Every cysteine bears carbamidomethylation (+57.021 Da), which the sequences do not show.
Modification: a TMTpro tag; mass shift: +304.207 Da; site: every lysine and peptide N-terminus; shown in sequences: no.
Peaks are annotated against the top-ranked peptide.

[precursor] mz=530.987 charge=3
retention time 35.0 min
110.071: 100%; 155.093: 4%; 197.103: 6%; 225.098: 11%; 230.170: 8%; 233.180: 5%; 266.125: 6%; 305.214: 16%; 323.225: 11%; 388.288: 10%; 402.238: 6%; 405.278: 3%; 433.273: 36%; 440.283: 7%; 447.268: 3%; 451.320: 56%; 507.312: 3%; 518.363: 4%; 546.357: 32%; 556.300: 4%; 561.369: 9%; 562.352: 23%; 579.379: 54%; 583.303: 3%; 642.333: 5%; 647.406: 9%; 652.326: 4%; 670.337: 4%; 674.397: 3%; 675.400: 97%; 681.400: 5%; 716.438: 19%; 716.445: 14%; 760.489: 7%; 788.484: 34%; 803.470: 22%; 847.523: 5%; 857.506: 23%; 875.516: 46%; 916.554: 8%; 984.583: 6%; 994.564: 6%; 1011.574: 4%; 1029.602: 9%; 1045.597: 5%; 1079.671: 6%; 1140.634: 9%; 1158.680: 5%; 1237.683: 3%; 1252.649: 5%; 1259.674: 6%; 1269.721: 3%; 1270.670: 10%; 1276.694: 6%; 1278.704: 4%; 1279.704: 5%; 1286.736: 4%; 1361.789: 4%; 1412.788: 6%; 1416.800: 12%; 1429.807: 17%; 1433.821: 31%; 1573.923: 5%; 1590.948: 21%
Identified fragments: 451.320 = y1, 579.379 = y2, 716.438 = y3, 803.470 = y4, 402.238 = y4^2, 916.554 = y5, 1045.597 = y6, 1158.680 = y7, 433.273 = b1, 546.357 = b2, 675.400 = b3, 788.484 = b4, 875.516 = b5, 1140.634 = b7, 561.369 = y2-H2O, 562.352 = y2-NH3, 857.506 = b5-H2O, 994.564 = b6-H2O, 405.278 = a1, 518.363 = a2, 647.406 = a3, 760.489 = a4, 847.523 = a5, 1590.948 = p, 197.103 = internal SH-CO, 225.098 = internal SH, 266.125 = internal HQ, 110.071 = H immonium, 305.214 = intact tag
Matches:
- QLEISHQK	firm
Modifications: only the fixed ones
Chemical formula: C58[13C]14H121N15[15N]4O20
Explained intensity: 74%
Protein match: Alpha-2-macroglobulin receptor-associated protein (Lrpap1, Q99068)
Position in protein: 300-307
Organism: Rattus norvegicus

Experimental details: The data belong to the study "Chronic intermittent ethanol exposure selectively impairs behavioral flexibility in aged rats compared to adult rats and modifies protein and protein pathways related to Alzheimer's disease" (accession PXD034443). The biological material was derived from Rattus norvegicus. Experimental condition: material: hippocampus; time: aged (70 weeks old at start); tmt mix: ethanol gavage and water gavage rats; fraction: 4. Cleaved with trypsin. MS/MS acquired on Q Exactive HF.